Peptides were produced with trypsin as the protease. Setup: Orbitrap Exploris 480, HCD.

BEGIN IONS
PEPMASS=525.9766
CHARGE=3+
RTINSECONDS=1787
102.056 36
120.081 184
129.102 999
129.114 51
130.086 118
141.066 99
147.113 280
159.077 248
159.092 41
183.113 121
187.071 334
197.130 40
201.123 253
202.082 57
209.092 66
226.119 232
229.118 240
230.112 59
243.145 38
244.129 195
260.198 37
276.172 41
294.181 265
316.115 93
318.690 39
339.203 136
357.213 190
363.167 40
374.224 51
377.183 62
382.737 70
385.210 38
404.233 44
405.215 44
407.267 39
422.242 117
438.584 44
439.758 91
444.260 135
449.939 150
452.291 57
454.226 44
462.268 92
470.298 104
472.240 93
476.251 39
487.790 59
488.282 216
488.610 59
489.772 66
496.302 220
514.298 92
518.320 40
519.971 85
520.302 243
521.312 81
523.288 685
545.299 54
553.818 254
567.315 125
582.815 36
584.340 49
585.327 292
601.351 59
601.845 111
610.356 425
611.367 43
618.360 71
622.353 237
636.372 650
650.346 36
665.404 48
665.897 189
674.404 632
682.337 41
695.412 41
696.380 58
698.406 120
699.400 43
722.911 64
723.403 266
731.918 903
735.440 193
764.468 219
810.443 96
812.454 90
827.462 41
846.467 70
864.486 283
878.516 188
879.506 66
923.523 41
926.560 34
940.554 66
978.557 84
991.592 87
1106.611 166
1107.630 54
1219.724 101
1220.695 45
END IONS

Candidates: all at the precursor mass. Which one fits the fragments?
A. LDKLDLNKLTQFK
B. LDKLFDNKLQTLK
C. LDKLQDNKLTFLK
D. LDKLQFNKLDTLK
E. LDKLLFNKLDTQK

Option: A; peptide: LDKLDLNKLTQFK.

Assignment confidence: 0.99
Peak labels:
* 120.08 = F immonium
* 129.10 = y1-H2O
* 130.09 = y1-NH3
* 147.11 = y1
* 201.12 = a2
* 229.12 = b2
* 230.11 = int(TQ)
* 243.15 = int(NK)
* 244.13 = int(DK)
* 276.17 = y2-H2O
* 294.18 = y2
* 318.69 = y5^2
* 339.20 = b3-H2O
* 357.21 = b3
* 374.22 = y6-NH3^2
* 377.18 = int(TQF)
* 382.74 = y6^2
* 405.22 = y3-NH3
* 422.24 = y3
* 439.76 = y7^2
* 449.94 = y11^3
* 452.29 = b4-H2O
* 462.27 = b8-NH3^2
* 470.30 = b4
* 472.24 = int(DKLD)
* 487.79 = y8-NH3^2
* 488.28 = y12^3
* 496.30 = y8^2
* 519.97 = precursor-H2O^3
* 520.30 = precursor-NH3^3
* 523.29 = y4
* 545.30 = y9-NH3^2
* 553.82 = y9^2
* 567.32 = b5-H2O
* 585.33 = b5
* 601.35 = y10-H2O^2
* 601.85 = y10-NH3^2
* 610.36 = y10^2
* 618.36 = y5-H2O
* 636.37 = y5
* 665.40 = y11-H2O^2
* 665.90 = y11-NH3^2
* 674.40 = y11^2
* 698.41 = b6
* 722.91 = y12-H2O^2
* 723.40 = y12-NH3^2
* 731.92 = y12^2
* 764.47 = y6
* 812.45 = b7
* 878.52 = y7
* 923.52 = b8-NH3
* 940.55 = b8
* 991.59 = y8
* 1106.61 = y9